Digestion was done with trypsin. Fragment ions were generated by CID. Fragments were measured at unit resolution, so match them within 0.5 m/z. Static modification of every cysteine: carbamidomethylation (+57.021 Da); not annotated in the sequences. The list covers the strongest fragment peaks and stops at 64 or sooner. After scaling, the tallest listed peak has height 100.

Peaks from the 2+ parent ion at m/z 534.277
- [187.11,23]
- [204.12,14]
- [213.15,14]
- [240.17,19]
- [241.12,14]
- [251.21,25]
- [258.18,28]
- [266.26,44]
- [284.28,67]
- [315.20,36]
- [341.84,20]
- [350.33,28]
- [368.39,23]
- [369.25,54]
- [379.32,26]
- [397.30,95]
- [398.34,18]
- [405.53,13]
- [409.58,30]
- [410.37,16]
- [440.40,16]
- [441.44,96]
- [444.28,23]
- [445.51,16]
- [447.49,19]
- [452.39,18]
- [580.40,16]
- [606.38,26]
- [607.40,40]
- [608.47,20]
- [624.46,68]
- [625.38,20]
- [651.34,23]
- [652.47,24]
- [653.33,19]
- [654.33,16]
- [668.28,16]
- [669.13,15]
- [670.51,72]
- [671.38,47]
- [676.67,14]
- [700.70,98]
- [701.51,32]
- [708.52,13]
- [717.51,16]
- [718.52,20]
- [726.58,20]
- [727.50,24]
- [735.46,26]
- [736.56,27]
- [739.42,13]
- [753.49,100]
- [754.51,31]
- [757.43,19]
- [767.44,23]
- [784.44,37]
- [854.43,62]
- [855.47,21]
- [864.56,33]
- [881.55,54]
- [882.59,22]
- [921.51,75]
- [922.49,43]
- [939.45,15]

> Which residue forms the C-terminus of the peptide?
Lysine, K.

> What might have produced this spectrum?
GEQEQVLHK
Confidence in the match: 0.99

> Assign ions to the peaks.
284.28 is y2 +HK | 397.30 is y3 +L | 624.46 is y5 +QV | 753.49 is y6 +E | 881.55 is y7 +Q | 441.44 is y7^2+ | 187.11 is b2 +GE | 315.20 is b3 +Q | 444.28 is b4 +E | 784.44 is b7 +QVL | 921.51 is b8 +H | 266.26 is y2-H2O | 379.32 is y3-H2O | 735.46 is y6-H2O | 767.44 is b7-NH3 | 398.34 is y3 iso1 | 625.38 is y5 iso1 | 754.51 is y6 iso1 | 882.59 is y7 iso1 | 922.49 is b8 iso1

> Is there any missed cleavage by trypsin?
None.

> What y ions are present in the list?
y2, y3, y5, y6 and y7.

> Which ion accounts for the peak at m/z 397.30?
The signal at m/z 397.30 corresponds to y3, namely the last 3 residues (LHK), charge 1+.

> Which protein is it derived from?
ATP-dependent DNA helicase RecQ (recQ, Q6MP76, Bdellovibrio bacteriovorus), residues 19 to 27.